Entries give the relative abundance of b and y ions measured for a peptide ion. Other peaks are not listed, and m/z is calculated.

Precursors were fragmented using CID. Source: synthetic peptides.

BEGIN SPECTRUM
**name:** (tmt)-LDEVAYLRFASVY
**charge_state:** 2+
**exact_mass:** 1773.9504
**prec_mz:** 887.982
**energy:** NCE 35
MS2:
458.281 / 999 <b2>
1317.684 / 918 <y11>
747.911 / 816 <b11^2>
757.429 / 744 <b5>
797.446 / 724 <b12^2>
855.472 / 642 <y7>
587.324 / 612 <b3>
1089.573 / 591 <y9>
920.493 / 571 <b6>
1188.641 / 520 <y10>
686.392 / 469 <b4>
595.343 / 418 <b8^2>
1432.711 / 418 <y12>
704.395 / 347 <b10^2>
1189.678 / 336 <b8>
1033.577 / 306 <b7>
1018.536 / 296 <y8>
742.388 / 235 <y6>
343.254 / 173 <b1>
668.877 / 163 <b9^2>
586.287 / 92 <y5>
545.290 / 51 <y9^2>
659.346 / 41 <y11^2>
716.859 / 41 <y12^2>
1407.783 / 41 <b10>
1494.815 / 31 <b11>
428.240 / 20 <y7^2>
1336.746 / 20 <b9>
371.698 / 10 <y6^2>
439.219 / 10 <y4>
1593.884 / 10 <b12>
END SPECTRUM

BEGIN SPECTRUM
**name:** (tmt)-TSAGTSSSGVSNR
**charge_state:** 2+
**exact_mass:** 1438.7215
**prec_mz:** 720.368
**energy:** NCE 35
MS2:
1109.518 / 999 <y12>
951.449 / 845 <y10>
1022.486 / 672 <y11>
1064.542 / 634 <b10>
418.250 / 577 <b2>
965.474 / 577 <b9>
619.316 / 480 <y6>
1265.617 / 461 <b12>
489.287 / 423 <b3>
793.380 / 423 <y8>
647.356 / 403 <b5>
706.348 / 346 <y7>
331.218 / 307 <b1>
546.308 / 307 <b4>
1151.574 / 269 <b11>
532.284 / 250 <y5>
908.452 / 230 <b8>
821.420 / 192 <b7>
734.388 / 173 <b6>
894.428 / 154 <y9>
376.194 / 135 <y3>
475.262 / 96 <y4>
447.717 / 77 <y9^2>
289.162 / 38 <y2>
310.162 / 19 <y6^2>
476.228 / 19 <y10^2>
END SPECTRUM

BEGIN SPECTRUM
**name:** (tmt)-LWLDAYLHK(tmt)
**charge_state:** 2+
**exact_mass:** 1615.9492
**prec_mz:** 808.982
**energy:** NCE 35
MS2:
757.445 / 999 <b4>
860.519 / 739 <y5>
376.276 / 569 <y1>
513.335 / 340 <y2>
1274.709 / 330 <y8>
991.545 / 310 <b6>
1104.629 / 310 <b7>
975.546 / 280 <y6>
343.254 / 260 <b1>
529.334 / 240 <b2>
1088.630 / 240 <y7>
789.482 / 230 <y4>
626.419 / 220 <y3>
1241.688 / 220 <b8>
642.418 / 170 <b3>
828.482 / 170 <b5>
637.858 / 50 <y8^2>
544.819 / 30 <y7^2>
488.277 / 20 <y6^2>
621.348 / 20 <b8^2>
END SPECTRUM

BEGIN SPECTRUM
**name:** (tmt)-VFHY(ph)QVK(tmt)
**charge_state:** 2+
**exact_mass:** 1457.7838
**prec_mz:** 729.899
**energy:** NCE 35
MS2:
1130.560 / 999 <y6>
376.276 / 829 <y1>
476.307 / 569 <b2>
1083.523 / 529 <b6>
329.239 / 519 <b1>
613.366 / 400 <b3>
983.491 / 400 <y5>
846.432 / 380 <y4>
984.454 / 330 <b5>
603.403 / 260 <y3>
475.344 / 200 <y2>
565.784 / 200 <y6^2>
856.396 / 190 <b4>
492.249 / 90 <y5^2>
END SPECTRUM

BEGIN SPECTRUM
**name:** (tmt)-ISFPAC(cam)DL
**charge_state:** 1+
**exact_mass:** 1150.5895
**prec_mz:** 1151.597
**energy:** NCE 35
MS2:
1020.502 / 999 <b7>
577.355 / 519 <b3>
575.249 / 280 <y5>
430.286 / 210 <b2>
905.475 / 150 <b6>
722.318 / 110 <y6>
745.445 / 90 <b5>
343.254 / 60 <b1>
809.350 / 60 <y7>
674.407 / 40 <b4>
407.159 / 20 <y3>
END SPECTRUM

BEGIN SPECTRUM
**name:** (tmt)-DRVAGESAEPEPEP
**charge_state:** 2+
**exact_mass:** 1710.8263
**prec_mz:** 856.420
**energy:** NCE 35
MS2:
798.889 / 999 <b13^2>
685.841 / 370 <b11^2>
1144.580 / 350 <b9>
572.793 / 140 <b9^2>
1370.675 / 140 <b11>
342.166 / 80 <y3>
568.261 / 80 <y5>
734.367 / 80 <b12^2>
1015.537 / 60 <b8>
501.298 / 40 <b2>
671.404 / 40 <b4>
345.197 / 30 <b1>
621.320 / 30 <b10^2>
471.209 / 20 <y4>
600.367 / 20 <b3>
728.425 / 20 <b5>
768.341 / 20 <y7>
1367.644 / 20 <y13>
684.326 / 10 <y13^2>
697.304 / 10 <y6>
1596.770 / 10 <b13>
END SPECTRUM

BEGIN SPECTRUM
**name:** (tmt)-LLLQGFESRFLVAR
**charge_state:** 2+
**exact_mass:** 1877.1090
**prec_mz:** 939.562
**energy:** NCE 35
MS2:
1030.613 / 999 <b7>
852.506 / 860 <b13^2>
848.510 / 777 <y7>
1704.005 / 666 <b13>
569.422 / 527 <b3>
697.481 / 527 <b4>
816.987 / 527 <b12^2>
456.338 / 472 <b2>
711.896 / 444 <y12^2>
767.453 / 361 <b11^2>
901.571 / 333 <b6>
343.254 / 305 <b1>
605.377 / 250 <y5>
1632.968 / 222 <b12>
754.502 / 194 <b5>
1273.747 / 194 <b9>
1181.643 / 166 <y10>
637.377 / 139 <b9^2>
710.911 / 111 <b10^2>
768.438 / 111 <y13^2>
1309.701 / 111 <y11>
1422.785 / 111 <y12>
1533.899 / 111 <b11>
1535.869 / 111 <y13>
1117.646 / 83 <b8>
1420.815 / 83 <b10>
458.309 / 55 <y4>
761.478 / 55 <y6>
977.553 / 55 <y8>
1124.621 / 55 <y9>
345.224 / 28 <y3>
489.280 / 28 <y8^2>
591.325 / 28 <y10^2>
655.354 / 28 <y11^2>
END SPECTRUM

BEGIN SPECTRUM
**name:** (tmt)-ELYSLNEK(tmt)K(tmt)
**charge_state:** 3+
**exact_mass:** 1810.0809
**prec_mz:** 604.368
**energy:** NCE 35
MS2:
726.945 / 999 <y8^2>
670.403 / 579 <y7^2>
718.414 / 410 <b8^2>
367.270 / 400 <y2^2>
359.213 / 360 <b1>
472.297 / 280 <b2>
588.871 / 260 <y6^2>
376.276 / 230 <y1>
635.360 / 210 <b3>
488.813 / 190 <y4^2>
545.355 / 180 <y5^2>
722.392 / 160 <b4>
1078.562 / 160 <b7>
835.476 / 100 <b5>
431.792 / 90 <y3^2>
733.534 / 90 <y2>
949.519 / 90 <b6>
976.619 / 70 <y4>
862.576 / 40 <y3>
1176.735 / 40 <y6>
188.642 / 30 <y1^2>
1089.703 / 10 <y5>
END SPECTRUM

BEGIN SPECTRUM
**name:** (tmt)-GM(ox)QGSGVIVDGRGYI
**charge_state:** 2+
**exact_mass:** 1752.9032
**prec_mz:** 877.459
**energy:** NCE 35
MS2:
565.309 / 999 <y5>
1189.608 / 583 <b10>
701.869 / 83 <b12^2>
779.405 / 83 <y7>
975.513 / 83 <b8>
1074.582 / 83 <b9>
END SPECTRUM

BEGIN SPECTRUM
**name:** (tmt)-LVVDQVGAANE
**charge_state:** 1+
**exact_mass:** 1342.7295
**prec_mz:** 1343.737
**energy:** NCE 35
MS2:
656.418 / 999 <b4>
784.477 / 270 <b5>
541.391 / 230 <b3>
1011.604 / 190 <b8>
883.545 / 180 <b6>
1196.684 / 180 <b10>
1082.641 / 160 <b9>
442.323 / 130 <b2>
940.567 / 90 <b7>
1001.490 / 50 <y10>
902.421 / 40 <y9>
560.267 / 20 <y6>
803.353 / 20 <y8>
END SPECTRUM

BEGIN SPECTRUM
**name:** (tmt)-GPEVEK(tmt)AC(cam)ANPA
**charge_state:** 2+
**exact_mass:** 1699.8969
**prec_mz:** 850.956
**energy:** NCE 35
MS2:
757.906 / 999 <b10^2>
700.884 / 190 <b9^2>
806.432 / 120 <b11^2>
665.365 / 110 <b8^2>
741.398 / 80 <b5>
513.287 / 70 <b3>
549.832 / 60 <b6^2>
960.513 / 50 <y7>
585.350 / 40 <b7^2>
612.355 / 40 <b4>
1188.624 / 40 <y9>
1089.556 / 30 <y8>
287.192 / 20 <b1>
1098.656 / 20 <b6>
1169.693 / 20 <b7>
1400.761 / 20 <b9>
1414.720 / 20 <y11>
1514.804 / 20 <b10>
END SPECTRUM